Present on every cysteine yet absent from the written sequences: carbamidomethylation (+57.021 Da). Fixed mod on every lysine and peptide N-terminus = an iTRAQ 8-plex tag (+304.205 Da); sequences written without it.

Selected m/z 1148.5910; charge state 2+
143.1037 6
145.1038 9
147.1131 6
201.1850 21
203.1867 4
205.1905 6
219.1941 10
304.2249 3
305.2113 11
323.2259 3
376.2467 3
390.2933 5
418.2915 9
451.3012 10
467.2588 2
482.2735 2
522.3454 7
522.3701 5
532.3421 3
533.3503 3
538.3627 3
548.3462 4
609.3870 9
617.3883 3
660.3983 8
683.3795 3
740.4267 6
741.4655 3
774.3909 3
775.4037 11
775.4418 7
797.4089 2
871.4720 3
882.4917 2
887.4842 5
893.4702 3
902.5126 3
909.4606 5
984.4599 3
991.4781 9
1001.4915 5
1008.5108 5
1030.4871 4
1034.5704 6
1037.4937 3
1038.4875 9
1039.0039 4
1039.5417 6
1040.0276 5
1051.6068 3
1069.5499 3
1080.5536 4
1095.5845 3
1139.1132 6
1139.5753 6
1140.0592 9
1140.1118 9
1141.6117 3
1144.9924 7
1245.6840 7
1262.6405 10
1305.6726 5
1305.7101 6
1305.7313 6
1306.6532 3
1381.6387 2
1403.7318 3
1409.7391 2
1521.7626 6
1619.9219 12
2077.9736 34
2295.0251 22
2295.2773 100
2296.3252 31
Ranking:
- INQDTDRDFFMSAK (99%)
Modified residues: only the fixed ones
Formula: C86[13C]14H158N26[15N]2O31S
Calculated monoisotopic mass: 2295.1779 Da
Bond coverage: 11 of 13
Stretches of unproven order: T5-D6, R7-D8
Marked peaks: 305.21 cleaved tag, 390.29 a1, 418.29 b1, 451.30 y1, 522.35 y2, 532.34 b2, 609.39 y3, 660.40 b3, 740.43 y4, 775.44 b4, 887.48 y5, 991.48 b6, 1034.57 y6, 1139.58 precursor-H2O 2+, 1140.06 precursor-NH3 2+, 1262.64 b8, 1305.71 y8, 1403.73 y9-NH3, 1409.74 b9, 1521.76 y10

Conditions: The sample was taken from Arachis hypogaea. Experimental condition: run type: fraction series; material: shell; extract: high-pH reversed-phase peptide fraction; itraq channels: mixed treatment conditions. The enzyme used for digestion was trypsin. Data acquired on TripleTOF 5600.